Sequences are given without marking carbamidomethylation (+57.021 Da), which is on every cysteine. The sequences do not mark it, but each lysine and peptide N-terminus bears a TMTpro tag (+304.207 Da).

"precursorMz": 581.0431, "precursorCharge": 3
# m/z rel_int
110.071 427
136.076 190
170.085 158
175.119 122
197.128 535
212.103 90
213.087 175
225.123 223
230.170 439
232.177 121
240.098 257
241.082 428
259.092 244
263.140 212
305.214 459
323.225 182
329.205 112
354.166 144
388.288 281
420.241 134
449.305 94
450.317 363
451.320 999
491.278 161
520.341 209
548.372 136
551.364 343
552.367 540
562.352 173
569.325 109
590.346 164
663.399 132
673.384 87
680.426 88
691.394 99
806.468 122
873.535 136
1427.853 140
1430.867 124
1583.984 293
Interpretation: KVVGSGGPK (fairly confident, 90%)
Mods: only the fixed ones | Formula: C60[13C]21H140N14[15N]6O20 | Theoretical neutral mass: 1740.1079 Da | Precursor mass error: -0.3 ppm | Bond coverage: 3 of 8 | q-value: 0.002 | Species: Mus musculus | Order taken from the database: K1-V3, G4-G7
Peak assignments: 305.214 [intact tag]; 451.320 [y1]; 548.372 [y2]; 806.468 [y6]

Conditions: Source organism: Mus musculus. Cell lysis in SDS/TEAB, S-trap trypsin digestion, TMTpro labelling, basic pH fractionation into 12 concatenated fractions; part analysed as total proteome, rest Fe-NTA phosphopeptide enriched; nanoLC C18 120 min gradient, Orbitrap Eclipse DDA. Recorded for this sample: material: chondrocytes; extract: total protein (unenriched); fraction: 08. Digestion of the proteins employed trypsin.